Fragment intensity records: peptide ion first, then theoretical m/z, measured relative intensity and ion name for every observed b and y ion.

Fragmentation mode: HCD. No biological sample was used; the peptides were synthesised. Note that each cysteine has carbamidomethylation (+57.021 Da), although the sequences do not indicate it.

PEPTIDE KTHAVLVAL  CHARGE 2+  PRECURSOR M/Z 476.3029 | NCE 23
(132.102 280) [y1]
(203.139 650) [y2]
(302.207 60) [y3]
(325.703 90) [b6²⁺]
(361.732 40) [y7²⁺]
(367.209 30) [b3]
(375.237 530) [b7²⁺]
(410.756 1000) [b8²⁺]
(415.292 50) [y4]
(438.246 30) [b4]
(537.314 140) [b5]
(650.398 270) [b6]
(722.456 60) [y7]
(749.467 740) [b7]
(820.504 390) [b8]

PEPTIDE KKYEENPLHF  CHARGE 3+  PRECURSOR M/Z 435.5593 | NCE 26
(129.102 70) [b2²⁺]
(166.086 230) [y1]
(257.145 550) [y4²⁺]
(257.197 20) [b2]
(303.145 450) [y2]
(314.166 40) [y5²⁺]
(339.676 60) [b5²⁺]
(396.698 110) [b6²⁺]
(416.229 130) [y3]
(420.261 10) [b3]
(445.224 70) [b7²⁺]
(501.766 60) [b8²⁺]
(513.282 1000) [y4]
(524.740 10) [y8²⁺]
(549.303 30) [b4]
(570.296 120) [b9²⁺]
(588.788 90) [y9²⁺]
(627.325 130) [y5]
(678.346 150) [b5]
(756.367 30) [y6]
(792.389 60) [b6]
(1002.525 30) [b8]

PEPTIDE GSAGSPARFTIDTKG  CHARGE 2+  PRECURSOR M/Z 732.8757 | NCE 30
(145.061 40) [b2]
(204.134 400) [y2]
(273.119 70) [b4]
(305.182 700) [y3]
(360.151 100) [b5]
(420.209 140) [y4]
(553.304 70) [y10²⁺]
(596.820 60) [y11²⁺]
(625.330 80) [y12²⁺]
(660.849 40) [y13²⁺]
(684.342 90) [b8]
(695.360 90) [b14²⁺]
(704.365 60) [y14²⁺]
(932.458 120) [b10]
(1045.542 220) [b11]
(1105.600 210) [y10]
(1160.569 1000) [b12]
(1249.654 50) [y12]
(1261.617 510) [b13]

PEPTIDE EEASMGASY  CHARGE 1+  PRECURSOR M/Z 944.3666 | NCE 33
(182.081 259) [y1]
(259.092 983) [b2]
(269.113 1000) [y2]
(330.130 759) [b3]
(340.150 121) [y3]
(397.172 138) [y4]
(417.162 535) [b4]
(528.212 276) [y5]
(548.202 86) [b5]
(605.224 241) [b6]
(615.244 69) [y6]
(676.261 138) [b7]
(686.281 34) [y7]
(763.293 52) [b8]

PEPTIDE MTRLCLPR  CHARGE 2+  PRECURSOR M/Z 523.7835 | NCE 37
(175.119 830) [y1]
(233.095 181) [b2]
(272.172 436) [y2]
(331.659 106) [b5²⁺]
(385.256 202) [y3]
(388.201 43) [b6²⁺]
(389.197 266) [b3]
(407.739 181) [y6²⁺]
(458.263 138) [y7²⁺]
(502.281 277) [b4]
(545.286 660) [y4]
(658.370 1000) [y5]
(662.311 532) [b5]
(775.395 660) [b6]
(872.448 117) [b7]

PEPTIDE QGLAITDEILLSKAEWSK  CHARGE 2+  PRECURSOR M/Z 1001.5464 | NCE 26
(234.145 500) [y2]
(299.171 750) [b3]
(370.208 1000) [b4]
(420.224 500) [y3]
(483.293 500) [b5]
(620.304 500) [y5]
(748.399 250) [y6]
(828.410 500) [b8]
(835.431 1000) [y7]
(852.464 500) [y15²⁺]
(941.494 500) [b9]
(948.515 750) [y8]
(1054.578 250) [b10]
(1061.599 750) [y9]
(1174.683 250) [y10]
(1303.726 500) [y11]
(1418.753 500) [y12]
(1519.800 1000) [y13]

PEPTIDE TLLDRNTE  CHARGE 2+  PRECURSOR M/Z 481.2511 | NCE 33
(148.060 30) [y1]
(215.139 170) [b2]
(249.108 10) [y2]
(519.252 90) [y4]
(634.279 240) [y5]
(713.394 30) [b6]
(747.363 1000) [y6]
(860.447 60) [y7]

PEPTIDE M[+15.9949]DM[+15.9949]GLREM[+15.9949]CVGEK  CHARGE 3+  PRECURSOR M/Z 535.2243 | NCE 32
(147.113 380) [y1]
(263.070 190) [b2]
(276.155 50) [y2]
(333.177 290) [y3]
(410.105 50) [b3]
(432.245 80) [y4]
(433.181 40) [b7²⁺]
(467.126 40) [b4]
(506.698 30) [b8²⁺]
(512.731 370) [y8²⁺]
(569.273 200) [y9²⁺]
(586.714 30) [b9²⁺]
(592.276 120) [y5]
(597.784 1000) [y10²⁺]
(671.302 460) [y11²⁺]
(728.815 330) [y12²⁺]
(739.311 30) [y6]
(868.354 40) [y7]

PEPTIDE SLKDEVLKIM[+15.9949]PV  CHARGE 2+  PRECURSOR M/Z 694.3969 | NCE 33
(201.123 80) [b2]
(215.139 1000) [y2]
(329.218 40) [b3]
(362.174 210) [y3]
(444.245 180) [b4]
(475.258 30) [y4]
(513.813 20) [b9²⁺]
(573.288 110) [b5]
(587.331 50) [b10²⁺]
(594.339 230) [y10²⁺]
(603.353 170) [y5]
(672.356 130) [b6]
(716.438 160) [y6]
(785.440 140) [b7]
(815.506 90) [y7]
(913.535 60) [b8]
(944.549 80) [y8]
(1026.619 100) [b9]
(1059.575 170) [y9]
(1173.655 120) [b10]
(1187.670 60) [y10]

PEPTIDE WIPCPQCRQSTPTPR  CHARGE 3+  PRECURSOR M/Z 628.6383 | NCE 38
(175.119 80) [y1]
(272.172 570) [y2]
(300.171 40) [b2]
(470.272 80) [y4]
(471.759 20) [y8²⁺]
(551.775 20) [y9²⁺]
(571.320 20) [y5]
(615.804 40) [y10²⁺]
(658.352 30) [y6]
(664.330 800) [y11²⁺]
(744.346 230) [y12²⁺]
(786.410 40) [y7]
(792.872 1000) [y13²⁺]
(849.414 30) [y14²⁺]
(1313.588 10) [b10]

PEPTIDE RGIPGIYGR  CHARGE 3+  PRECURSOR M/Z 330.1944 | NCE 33
(175.119 600) [y1]
(198.106 40) [y3²⁺]
(214.130 120) [b2]
(232.140 390) [y2]
(327.214 590) [b3]
(395.204 830) [y3]
(424.267 70) [b4]
(481.288 1000) [b5]
(508.288 100) [y4]
(565.309 300) [y5]

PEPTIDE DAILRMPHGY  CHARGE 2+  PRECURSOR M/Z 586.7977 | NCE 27
(182.081 160) [y1]
(187.071 120) [b2]
(239.103 150) [y2]
(300.155 220) [b3]
(350.694 80) [b6²⁺]
(376.162 220) [y3]
(380.682 10) [y6²⁺]
(399.221 50) [b7²⁺]
(413.239 20) [b4]
(437.224 70) [y7²⁺]
(467.750 1000) [b8²⁺]
(473.214 180) [y4]
(493.766 290) [y8²⁺]
(496.261 810) [b9²⁺]
(529.284 350) [y9²⁺]
(569.341 230) [b5]
(604.255 90) [y5]
(700.381 400) [b6]
(760.356 170) [y6]
(797.434 80) [b7]
(873.440 330) [y7]
(934.493 140) [b8]
(986.524 60) [y8]
(991.514 10) [b9]